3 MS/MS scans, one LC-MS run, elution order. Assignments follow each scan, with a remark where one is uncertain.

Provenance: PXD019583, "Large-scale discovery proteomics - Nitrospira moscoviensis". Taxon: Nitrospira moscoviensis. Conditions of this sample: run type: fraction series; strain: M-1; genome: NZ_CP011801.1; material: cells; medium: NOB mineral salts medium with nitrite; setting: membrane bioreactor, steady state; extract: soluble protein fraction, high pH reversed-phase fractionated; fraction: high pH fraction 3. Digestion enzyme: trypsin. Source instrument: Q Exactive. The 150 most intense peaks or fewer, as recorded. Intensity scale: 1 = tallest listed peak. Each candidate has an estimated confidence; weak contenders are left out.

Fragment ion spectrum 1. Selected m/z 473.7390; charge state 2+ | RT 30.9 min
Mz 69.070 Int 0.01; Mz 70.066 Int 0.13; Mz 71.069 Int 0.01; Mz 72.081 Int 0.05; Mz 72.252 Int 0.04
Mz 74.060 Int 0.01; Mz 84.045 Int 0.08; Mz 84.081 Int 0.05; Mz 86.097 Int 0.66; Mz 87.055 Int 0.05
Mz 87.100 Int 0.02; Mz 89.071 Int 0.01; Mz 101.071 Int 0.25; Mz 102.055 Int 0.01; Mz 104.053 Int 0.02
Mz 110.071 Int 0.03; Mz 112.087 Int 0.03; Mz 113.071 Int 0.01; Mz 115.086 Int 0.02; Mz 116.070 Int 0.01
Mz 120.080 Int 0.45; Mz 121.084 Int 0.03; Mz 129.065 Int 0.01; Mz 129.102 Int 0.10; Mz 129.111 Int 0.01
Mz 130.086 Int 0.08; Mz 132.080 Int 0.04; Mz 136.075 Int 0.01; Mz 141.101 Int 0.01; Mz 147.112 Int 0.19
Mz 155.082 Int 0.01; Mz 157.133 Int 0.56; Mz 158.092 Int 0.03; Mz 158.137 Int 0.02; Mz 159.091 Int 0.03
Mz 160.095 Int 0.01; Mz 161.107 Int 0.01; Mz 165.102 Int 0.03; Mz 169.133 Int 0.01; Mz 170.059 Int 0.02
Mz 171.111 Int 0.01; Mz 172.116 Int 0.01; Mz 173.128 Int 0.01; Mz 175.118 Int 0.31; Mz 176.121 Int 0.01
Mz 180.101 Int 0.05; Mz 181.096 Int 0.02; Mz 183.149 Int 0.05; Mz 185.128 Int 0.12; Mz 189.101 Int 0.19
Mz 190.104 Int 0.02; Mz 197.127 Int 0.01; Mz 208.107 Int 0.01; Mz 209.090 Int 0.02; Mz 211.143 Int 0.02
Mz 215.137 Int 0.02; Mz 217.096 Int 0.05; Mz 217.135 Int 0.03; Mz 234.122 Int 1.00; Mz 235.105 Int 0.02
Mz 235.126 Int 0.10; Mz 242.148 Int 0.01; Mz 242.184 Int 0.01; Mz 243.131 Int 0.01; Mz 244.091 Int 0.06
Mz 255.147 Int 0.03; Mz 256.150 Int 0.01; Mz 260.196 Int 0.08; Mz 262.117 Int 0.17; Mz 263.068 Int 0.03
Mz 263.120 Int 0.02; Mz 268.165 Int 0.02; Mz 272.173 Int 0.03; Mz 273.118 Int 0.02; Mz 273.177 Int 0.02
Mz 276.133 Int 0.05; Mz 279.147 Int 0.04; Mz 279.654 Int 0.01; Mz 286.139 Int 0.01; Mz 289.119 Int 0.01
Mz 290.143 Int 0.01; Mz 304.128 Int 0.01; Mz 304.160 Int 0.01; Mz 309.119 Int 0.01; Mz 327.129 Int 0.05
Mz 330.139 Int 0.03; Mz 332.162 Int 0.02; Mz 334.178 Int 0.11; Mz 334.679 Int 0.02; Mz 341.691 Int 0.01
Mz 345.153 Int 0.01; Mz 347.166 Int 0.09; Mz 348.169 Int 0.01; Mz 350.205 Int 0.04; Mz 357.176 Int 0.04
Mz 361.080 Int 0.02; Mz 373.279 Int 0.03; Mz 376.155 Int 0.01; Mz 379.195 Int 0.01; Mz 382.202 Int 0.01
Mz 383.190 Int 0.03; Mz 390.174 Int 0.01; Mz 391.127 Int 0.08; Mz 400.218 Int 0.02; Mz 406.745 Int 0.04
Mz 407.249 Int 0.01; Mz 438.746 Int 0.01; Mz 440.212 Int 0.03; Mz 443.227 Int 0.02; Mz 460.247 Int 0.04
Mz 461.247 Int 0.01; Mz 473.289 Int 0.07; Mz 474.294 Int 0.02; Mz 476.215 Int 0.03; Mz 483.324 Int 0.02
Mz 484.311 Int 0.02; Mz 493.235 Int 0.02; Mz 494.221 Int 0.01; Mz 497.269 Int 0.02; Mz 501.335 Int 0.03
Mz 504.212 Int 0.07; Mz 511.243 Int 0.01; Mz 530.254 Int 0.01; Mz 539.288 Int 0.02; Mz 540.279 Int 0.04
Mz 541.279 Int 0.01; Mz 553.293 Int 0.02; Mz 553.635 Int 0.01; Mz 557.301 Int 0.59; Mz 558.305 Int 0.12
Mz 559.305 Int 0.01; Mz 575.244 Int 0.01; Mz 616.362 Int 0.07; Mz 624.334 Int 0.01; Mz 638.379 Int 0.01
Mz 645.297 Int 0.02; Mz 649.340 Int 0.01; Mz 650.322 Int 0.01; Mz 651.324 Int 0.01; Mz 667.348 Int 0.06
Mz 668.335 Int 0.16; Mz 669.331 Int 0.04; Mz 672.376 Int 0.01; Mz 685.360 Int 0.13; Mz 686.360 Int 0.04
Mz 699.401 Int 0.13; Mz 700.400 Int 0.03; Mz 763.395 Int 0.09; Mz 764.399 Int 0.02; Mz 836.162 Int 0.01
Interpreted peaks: 175.118 -> y1 | 272.173 -> y2 | 244.091 -> b2 | 357.176 -> b3 | 158.092 -> y1-NH3 | 255.147 -> y2-NH3 | 101.071 -> a1 | 262.117 -> GFG internal | 286.139 -> DLG internal | 70.066 -> Imm-P | 84.045 -> Imm-Q-NH3 | 86.097 -> Imm-L/I | 112.087 -> Imm-R-NH3 | 120.080 -> Imm-F | 71.069 -> Imm-P isotope | 87.100 -> Imm-L/I isotope | 121.084 -> Imm-F isotope | 176.121 -> y1 isotope | 263.120 -> GFG internal isotope
Top candidate: QDLGFGGPR
Match probability: 0.75

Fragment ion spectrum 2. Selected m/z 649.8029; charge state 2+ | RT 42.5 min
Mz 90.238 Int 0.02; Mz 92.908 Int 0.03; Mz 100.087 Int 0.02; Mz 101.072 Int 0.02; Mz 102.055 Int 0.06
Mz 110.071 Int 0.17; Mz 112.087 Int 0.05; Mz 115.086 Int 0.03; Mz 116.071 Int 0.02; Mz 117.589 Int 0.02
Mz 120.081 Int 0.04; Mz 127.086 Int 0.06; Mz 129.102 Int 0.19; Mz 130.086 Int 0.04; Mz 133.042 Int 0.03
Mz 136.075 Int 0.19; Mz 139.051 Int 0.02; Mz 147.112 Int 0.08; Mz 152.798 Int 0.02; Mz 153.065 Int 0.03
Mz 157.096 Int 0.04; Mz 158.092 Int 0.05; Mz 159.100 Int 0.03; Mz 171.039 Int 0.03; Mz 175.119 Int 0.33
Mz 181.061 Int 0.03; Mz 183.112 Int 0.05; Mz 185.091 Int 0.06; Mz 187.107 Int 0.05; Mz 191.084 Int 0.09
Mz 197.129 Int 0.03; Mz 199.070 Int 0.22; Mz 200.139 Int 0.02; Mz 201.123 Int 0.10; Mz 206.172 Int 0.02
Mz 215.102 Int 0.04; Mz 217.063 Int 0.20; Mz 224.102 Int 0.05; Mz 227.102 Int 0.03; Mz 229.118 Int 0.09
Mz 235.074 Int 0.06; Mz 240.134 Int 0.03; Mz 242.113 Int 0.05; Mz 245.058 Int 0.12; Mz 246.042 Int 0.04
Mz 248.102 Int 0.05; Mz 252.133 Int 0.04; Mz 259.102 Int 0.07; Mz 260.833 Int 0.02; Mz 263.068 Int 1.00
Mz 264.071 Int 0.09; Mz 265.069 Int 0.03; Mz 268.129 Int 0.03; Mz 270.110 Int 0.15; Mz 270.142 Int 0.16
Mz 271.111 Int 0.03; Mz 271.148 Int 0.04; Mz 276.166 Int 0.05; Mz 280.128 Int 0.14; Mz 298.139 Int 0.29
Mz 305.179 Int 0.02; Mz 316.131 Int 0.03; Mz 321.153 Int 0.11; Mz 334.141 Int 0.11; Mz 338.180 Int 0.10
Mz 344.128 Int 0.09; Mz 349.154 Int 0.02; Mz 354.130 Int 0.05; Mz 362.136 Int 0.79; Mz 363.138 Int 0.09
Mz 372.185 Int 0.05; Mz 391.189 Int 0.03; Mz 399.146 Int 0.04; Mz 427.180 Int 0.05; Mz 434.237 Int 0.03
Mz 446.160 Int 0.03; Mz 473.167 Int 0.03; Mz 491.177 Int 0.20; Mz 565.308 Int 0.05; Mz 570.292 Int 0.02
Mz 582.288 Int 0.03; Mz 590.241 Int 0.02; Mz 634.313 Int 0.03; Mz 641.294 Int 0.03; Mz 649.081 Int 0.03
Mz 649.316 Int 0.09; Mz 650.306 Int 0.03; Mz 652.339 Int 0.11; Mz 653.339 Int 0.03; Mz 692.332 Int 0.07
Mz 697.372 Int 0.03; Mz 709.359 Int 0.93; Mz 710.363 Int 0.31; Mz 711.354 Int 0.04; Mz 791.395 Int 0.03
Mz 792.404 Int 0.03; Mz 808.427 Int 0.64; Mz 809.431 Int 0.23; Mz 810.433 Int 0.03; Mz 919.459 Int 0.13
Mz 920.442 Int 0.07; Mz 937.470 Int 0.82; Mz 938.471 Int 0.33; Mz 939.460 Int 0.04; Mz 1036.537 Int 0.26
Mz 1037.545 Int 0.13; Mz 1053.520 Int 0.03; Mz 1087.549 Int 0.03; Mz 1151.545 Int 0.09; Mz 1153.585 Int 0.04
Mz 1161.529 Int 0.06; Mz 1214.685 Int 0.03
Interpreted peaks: 175.119 -> y1 | 338.180 -> y2 | 565.308 -> y4 | 652.339 -> y5 | 709.359 -> y6 | 808.427 -> y7 | 937.470 -> y8 | 1036.537 -> y9 | 263.068 -> b2 | 362.136 -> b3 | 491.177 -> b4 | 590.241 -> b5 | 158.092 -> y1-NH3 | 321.153 -> y2-NH3 | 434.237 -> y3-NH3 | 692.332 -> y6-NH3 | 791.395 -> y7-NH3 | 919.459 -> y8-H2O | 920.442 -> y8-NH3 | 199.070 -> b2-CH4SO | 245.058 -> b2-H2O | 298.139 -> b3-CH4SO | 344.128 -> b3-H2O | 427.180 -> b4-CH4SO | 473.167 -> b4-H2O | 235.074 -> a2 | 334.141 -> a3 | 641.294 -> precursor-NH3++ | 129.102 -> VG-CO internal | 157.096 -> VG internal | 187.107 -> DV-CO internal | 201.123 -> VE-CO internal | 215.102 -> DV internal | 229.118 -> VE internal | 259.102 -> GSN internal | 372.185 -> GSNL internal | 102.055 -> Imm-E | 112.087 -> Imm-R-NH3 | 136.075 -> Imm-Y | 264.071 -> b2 isotope | 363.138 -> b3 isotope | 653.339 -> y5 isotope | 710.363 -> y6 isotope | 792.404 -> y7-NH3 isotope | 809.431 -> y7 isotope | 810.433 -> y7 2nd isotope | 938.471 -> y8 isotope | 1037.545 -> y9 isotope
Top candidate: M(ox)DVEVGSNLYR
Match probability: 0.99
PTMs: oxidation on M1
Bond coverage: 8 of 10

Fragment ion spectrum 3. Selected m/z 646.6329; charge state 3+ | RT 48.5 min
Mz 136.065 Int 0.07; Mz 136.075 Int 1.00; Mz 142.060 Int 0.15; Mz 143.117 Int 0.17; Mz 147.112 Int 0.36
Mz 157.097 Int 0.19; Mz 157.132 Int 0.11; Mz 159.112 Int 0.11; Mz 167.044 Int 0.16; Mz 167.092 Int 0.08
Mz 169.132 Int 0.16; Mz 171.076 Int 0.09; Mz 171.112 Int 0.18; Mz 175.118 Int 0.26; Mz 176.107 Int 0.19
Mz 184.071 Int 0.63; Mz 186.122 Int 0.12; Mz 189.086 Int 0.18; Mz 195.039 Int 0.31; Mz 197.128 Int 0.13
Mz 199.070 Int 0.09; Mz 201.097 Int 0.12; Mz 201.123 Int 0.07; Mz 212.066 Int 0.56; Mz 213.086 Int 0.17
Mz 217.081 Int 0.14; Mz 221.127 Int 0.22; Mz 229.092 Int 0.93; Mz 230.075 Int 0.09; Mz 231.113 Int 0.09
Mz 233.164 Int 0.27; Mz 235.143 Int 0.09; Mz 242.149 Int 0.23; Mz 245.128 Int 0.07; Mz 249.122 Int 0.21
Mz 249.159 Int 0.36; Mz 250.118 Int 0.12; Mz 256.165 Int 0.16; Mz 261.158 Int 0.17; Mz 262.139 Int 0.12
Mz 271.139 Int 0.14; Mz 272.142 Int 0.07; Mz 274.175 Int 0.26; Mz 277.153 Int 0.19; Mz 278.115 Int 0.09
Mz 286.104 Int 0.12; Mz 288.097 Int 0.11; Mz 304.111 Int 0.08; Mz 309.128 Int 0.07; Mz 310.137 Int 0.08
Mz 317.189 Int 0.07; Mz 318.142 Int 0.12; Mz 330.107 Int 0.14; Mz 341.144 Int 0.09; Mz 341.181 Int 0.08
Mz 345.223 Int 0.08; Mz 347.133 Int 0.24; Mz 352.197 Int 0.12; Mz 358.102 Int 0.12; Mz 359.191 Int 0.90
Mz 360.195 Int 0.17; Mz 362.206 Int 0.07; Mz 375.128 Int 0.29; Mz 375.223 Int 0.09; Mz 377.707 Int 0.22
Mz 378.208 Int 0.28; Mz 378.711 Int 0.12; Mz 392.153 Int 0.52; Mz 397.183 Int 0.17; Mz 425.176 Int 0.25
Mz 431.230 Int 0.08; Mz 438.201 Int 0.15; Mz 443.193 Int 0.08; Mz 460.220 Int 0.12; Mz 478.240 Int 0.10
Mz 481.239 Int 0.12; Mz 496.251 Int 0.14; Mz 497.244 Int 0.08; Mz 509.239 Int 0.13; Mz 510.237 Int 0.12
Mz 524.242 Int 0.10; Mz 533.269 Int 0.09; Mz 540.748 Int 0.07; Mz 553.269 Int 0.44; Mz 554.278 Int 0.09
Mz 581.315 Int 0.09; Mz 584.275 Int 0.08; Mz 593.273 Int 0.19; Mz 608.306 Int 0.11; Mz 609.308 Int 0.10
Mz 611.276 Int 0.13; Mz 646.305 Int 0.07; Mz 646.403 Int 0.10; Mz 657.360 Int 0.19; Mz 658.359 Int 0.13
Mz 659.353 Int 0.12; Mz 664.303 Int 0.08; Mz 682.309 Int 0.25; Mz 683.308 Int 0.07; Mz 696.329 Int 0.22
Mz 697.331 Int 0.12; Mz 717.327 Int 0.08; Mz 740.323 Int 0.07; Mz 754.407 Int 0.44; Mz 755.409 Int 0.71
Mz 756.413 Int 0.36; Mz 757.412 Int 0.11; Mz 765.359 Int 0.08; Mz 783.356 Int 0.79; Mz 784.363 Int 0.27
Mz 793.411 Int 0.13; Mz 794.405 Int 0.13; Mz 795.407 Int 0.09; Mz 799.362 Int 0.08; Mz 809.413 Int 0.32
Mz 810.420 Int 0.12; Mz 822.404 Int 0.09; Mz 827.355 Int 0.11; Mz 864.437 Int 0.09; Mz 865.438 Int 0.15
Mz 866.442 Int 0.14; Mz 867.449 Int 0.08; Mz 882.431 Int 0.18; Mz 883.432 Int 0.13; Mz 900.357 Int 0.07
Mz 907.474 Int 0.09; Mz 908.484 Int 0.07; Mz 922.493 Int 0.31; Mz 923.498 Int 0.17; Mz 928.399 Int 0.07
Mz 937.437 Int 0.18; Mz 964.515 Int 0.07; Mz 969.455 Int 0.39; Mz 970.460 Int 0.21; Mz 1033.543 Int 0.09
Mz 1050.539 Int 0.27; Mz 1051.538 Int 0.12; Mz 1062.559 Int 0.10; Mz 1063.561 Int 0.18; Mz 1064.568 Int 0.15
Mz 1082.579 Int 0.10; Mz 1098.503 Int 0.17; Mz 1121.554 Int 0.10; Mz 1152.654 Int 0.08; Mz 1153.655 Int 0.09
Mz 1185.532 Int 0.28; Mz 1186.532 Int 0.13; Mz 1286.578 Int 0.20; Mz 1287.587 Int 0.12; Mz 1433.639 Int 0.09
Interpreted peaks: 147.112 -> y1 | 262.139 -> y2 | 359.191 -> y3 | 496.251 -> y4 | 553.269 -> y5 | 682.309 -> y6 | 783.356 -> y7 | 882.431 -> y8 | 969.455 -> y9 | 1098.503 -> y10 | 1185.532 -> y11 | 593.273 -> y11++ | 1286.578 -> y12 | 1433.639 -> y13 | 717.327 -> y13++ | 229.092 -> b2 | 392.153 -> b3 | 341.181 -> y3-H2O | 478.240 -> y4-H2O | 664.303 -> y6-H2O | 765.359 -> y7-H2O | 540.748 -> y10-H2O++ | 584.275 -> y11-H2O++ | 212.066 -> b2-NH3 | 375.128 -> b3-NH3 | 201.097 -> a2 | 286.104 -> SES-H2O internal | 304.111 -> SES internal | 362.206 -> LFT internal | 425.176 -> TEGH internal | 136.075 -> Imm-Y | 360.195 -> y3 isotope | 683.308 -> y6 isotope | 784.363 -> y7 isotope | 883.432 -> y8 isotope | 970.460 -> y9 isotope | 1186.532 -> y11 isotope | 1287.587 -> y12 isotope
Top candidate: NNYLFTSESVTEGHPDK
Match probability: 0.99
PTMs: none
Bond coverage: 15 of 16
Probably co-isolated: AVAIDYAQDGIR, 2+, precursor 646.33. Ions: 171.112 -> b2 | 175.118 -> y1 | 242.149 -> b3 | 345.223 -> y3 | 822.404 -> y7 | 937.437 -> y8 | 1121.554 -> y10